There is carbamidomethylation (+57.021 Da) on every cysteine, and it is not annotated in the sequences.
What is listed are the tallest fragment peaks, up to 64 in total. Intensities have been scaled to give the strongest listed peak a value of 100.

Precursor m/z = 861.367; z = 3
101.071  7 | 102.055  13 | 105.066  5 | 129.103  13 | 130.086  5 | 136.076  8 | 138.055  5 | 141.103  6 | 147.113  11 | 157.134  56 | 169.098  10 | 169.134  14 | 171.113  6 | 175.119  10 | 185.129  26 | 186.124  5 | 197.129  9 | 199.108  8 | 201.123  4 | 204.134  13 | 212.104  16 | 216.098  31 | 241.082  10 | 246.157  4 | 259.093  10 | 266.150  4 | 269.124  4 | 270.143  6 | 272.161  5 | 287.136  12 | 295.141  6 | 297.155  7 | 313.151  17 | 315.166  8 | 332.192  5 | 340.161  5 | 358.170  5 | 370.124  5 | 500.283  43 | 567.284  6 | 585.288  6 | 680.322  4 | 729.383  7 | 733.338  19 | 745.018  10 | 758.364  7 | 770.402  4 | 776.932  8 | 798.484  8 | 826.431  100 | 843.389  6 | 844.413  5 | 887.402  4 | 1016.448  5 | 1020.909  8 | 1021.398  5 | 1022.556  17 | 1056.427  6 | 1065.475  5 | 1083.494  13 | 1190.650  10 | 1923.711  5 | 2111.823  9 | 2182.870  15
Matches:
#1 ALSQAAVEEEEEEEEEEEPAQGK, carrying a sodium ion in place of a proton (+21.982 Da) at an undetermined site | 90%
Protein: RRP12-like protein (RRP12, Q5JTH9) | Protein's organism: Homo sapiens | Precursor neutral mass: 2581.079 Da
Peak labels:
101.071  7 imm. Q | 102.055  13 imm. E | 105.066  5 none | 129.103  13 y1-H2O | 130.086  5 y1-NH3 | 136.076  8 none | 138.055  5 none | 141.103  6 none | 147.113  11 y1 | 157.134  56 a2 | 169.098  10 none | 169.134  14 none | 171.113  6 none | 175.119  10 none | 185.129  26 b2 | 186.124  5 y2-H2O | 197.129  9 none | 199.108  8 none | 201.123  4 none | 204.134  13 y2 | 212.104  16 none | 216.098  31 none | 241.082  10 none | 246.157  4 none | 259.093  10 none | 266.150  4 none | 269.124  4 int SQA-H2O | 270.143  6 none | 272.161  5 b3 | 287.136  12 int SQA | 295.141  6 none | 297.155  7 int PAQ | 313.151  17 none | 315.166  8 y6^2+ | 332.192  5 y3 | 340.161  5 none | 358.170  5 int SQAA | 370.124  5 none | 500.283  43 y5 | 567.284  6 none | 585.288  6 none | 680.322  4 none | 729.383  7 none | 733.338  19 none | 745.018  10 none | 758.364  7 y7 | 770.402  4 b8 | 776.932  8 none | 798.484  8 none | 826.431  100 none | 843.389  6 none | 844.413  5 none | 887.402  4 y8 | 1016.448  5 y9 | 1020.909  8 y17^2+ | 1021.398  5 none | 1022.556  17 none | 1056.427  6 y18^2+ | 1065.475  5 none | 1083.494  13 none | 1190.650  10 none | 1923.711  5 y16-H2O | 2111.823  9 y18 | 2182.870  15 y19

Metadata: The origin of the sample is Homo sapiens. The study maps chromatin-bound STAG1 (SA1) interaction partners in HCT116 cells with and without acute auxin-induced RAD21 (cohesin) degradation. SA1 immunoprecipitations from untreated, auxin-treated, control siRNA and SA1 siRNA cells, plus IgG mock pulldowns, were compared by label-free quantification in three biological replicates. Conditions of this sample: strain: HCT116 RAD21-mAID-mClover OsTIR1; material: chromatin-bound protein immunoprecipitate. For digestion, trypsin was used. The measurements were made on Q Exactive. Fragment peaks have been charge-reduced to 1+ wherever their charge could be determined.